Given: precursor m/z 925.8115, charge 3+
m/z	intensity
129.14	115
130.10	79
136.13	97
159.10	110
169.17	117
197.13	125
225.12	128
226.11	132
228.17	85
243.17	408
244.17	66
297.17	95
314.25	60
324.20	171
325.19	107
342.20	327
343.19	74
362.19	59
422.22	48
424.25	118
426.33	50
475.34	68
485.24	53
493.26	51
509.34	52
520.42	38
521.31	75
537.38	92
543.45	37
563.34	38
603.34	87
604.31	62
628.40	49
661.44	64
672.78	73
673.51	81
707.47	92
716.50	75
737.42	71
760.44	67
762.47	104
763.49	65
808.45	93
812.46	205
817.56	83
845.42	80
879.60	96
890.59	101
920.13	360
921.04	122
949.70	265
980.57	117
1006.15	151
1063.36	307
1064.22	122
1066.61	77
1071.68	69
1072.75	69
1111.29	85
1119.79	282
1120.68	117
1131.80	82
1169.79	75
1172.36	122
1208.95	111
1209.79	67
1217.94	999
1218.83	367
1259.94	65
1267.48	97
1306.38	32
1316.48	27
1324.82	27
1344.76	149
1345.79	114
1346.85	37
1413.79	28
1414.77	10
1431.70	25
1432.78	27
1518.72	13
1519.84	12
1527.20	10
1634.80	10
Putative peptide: QNVPVINITYDSSPEEVKTWLQSK
Posterior probability: 99%
Also possible: n/a
Mods: none
Molecular formula: C124H195N31O41
Calculated mass: 2774.4127 Da
Backbone bonds with an ion: 13 of 23
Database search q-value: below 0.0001
Source protein: Epidermal growth factor receptor kinase substrate 8 (Eps8, Q08509)
Species: Mus musculus
Stretches of unproven order: Q1-N2, P4-V5, T9-Y10, S12-V17, Q22-K24
Peak assignments: 129.14 = y1-18 | 136.13 = Y immonium | 159.10 = W immonium | 225.12 = b2-18 | 226.11 = b2-17 | 243.17 = b2 | 314.25 = a3 | 324.20 = b3-18 | 342.20 = b3 | 362.19 = y3 | 422.22 = b4-17 | 475.34 = y4 | 520.42 = b5-18 | 521.31 = b5-17 | 661.44 = y5 | 707.47 = b13-18^2 or y12-18^2 | 762.47 = y6 | 763.49 = y6 M+1 | 808.45 = y14-18^2 | 812.46 = y21^3 | 817.56 = y14^2 | 845.42 = y22^3 | 890.59 = y7 | 920.13 = prec-18^3 | 949.70 = y16^2 | 1006.15 = y17^2 | 1063.36 = y18^2 | 1119.79 = y19^2 | 1208.95 = y21-18^2 | 1217.94 = y21^2 | 1267.48 = y22^2 | 1306.38 = b23-18^2 | 1344.76 = y11 or b12 | 1518.72 = y13 | 1519.84 = y13 M+1

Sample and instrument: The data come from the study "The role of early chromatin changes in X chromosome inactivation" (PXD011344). The sample originates from Mus musculus. Sample conditions: strain: TX1072 female embryonic stem cell line or derived clone; material: embryonic stem cell nuclear extract; extract: anti-FLAG immunoprecipitation, on-bead digest. Proteins were cut into peptides with trypsin. The instrument in this experiment was Orbitrap Fusion; ions were fragmented by HCD. The fragment scans are low resolution (about ±0.5 m/z).